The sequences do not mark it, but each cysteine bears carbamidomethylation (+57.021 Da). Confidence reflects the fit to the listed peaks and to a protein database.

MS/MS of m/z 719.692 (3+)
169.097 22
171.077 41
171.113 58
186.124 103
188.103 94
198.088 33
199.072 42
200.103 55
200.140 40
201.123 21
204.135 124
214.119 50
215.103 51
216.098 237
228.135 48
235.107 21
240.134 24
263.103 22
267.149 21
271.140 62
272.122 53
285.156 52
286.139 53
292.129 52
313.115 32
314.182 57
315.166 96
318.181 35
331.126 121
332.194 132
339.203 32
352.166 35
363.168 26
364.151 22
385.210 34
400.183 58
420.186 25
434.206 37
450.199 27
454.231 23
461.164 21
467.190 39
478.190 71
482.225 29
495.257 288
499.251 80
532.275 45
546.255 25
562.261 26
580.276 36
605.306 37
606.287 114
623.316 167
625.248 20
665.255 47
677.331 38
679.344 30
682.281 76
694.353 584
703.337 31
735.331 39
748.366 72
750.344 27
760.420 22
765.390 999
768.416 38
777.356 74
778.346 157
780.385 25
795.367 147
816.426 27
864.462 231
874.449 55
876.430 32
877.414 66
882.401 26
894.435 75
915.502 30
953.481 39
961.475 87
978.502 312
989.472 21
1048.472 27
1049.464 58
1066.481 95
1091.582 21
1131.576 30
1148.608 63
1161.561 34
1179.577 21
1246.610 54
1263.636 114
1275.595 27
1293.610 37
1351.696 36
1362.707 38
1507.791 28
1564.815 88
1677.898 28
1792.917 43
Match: NTDFFGLVDGLNVAAQYQGK (firm, 99%)
Modifications: none
Intensity explained: 85%
Neutral mass: 2156.054 Da
Identified fragments:
y7: 765.390
y6: 694.353
y9: 978.502
y4: 495.257
b2: 216.098
y8: 864.462
y5: 623.316
b7-NH3: 778.346
b7: 795.367
y3: 332.194
y2: 204.135
b3: 331.126
y5-NH3: 606.287
y12: 1263.636
y2-H2O: 186.124
y3-NH3: 315.166
b10: 1066.481
a2: 188.103
y9-NH3: 961.475
b6: 682.281
b8: 894.435
b7-H2O: 777.356
y7-NH3: 748.366
b4: 478.190
b8-NH3: 877.414
y11: 1148.608
internal-AAQ: 271.140
internal-GL: 171.113
internal-DGLN: 400.183
b10-NH3: 1049.464
y3-H2O: 314.182
internal-AQ: 200.103
y12-NH3: 1246.610
internal-VDG: 272.122
internal-DGL: 286.139
internal-QY: 292.129
internal-GLN: 285.156
internal-VD: 215.103
internal-NV: 214.119
internal-LN: 228.135
b6-NH3: 665.255
b2-NH3: 199.072
internal-LN-CO: 200.140
internal-DFFG: 467.190
y13: 1362.707
y6-NH3: 677.331
b12: 1293.610
internal-AAQY: 434.206
internal-FFG: 352.166
internal-FGL: 318.181
internal-GLVD: 385.210
b11-H2O: 1161.561
b2-H2O: 198.088
b3-H2O: 313.115
b8-H2O: 876.430
y11-NH3: 1131.576
b10-H2O: 1048.472
b12-H2O: 1275.595
a4: 450.199
internal-AQY: 363.168
internal-QYQ: 420.186
internal-TDF: 364.151
internal-DF: 263.103
b4-NH3: 461.164
b11: 1179.577
y10: 1091.582
internal-DF-CO: 235.107

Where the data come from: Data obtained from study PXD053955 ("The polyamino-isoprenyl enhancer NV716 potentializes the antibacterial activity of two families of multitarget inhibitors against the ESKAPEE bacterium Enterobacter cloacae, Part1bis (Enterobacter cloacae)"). The sample was prepared from Enterobacter cloacae. Recorded for this sample: strain: ATCC 23355; material: cell lysate; extract: streptavidin enrichment of click-labelled proteins. Digestion protease: trypsin. Spectra were acquired on Q Exactive Plus. Processing: isotope clusters collapsed and converted to charge 1; other peaks left as measured.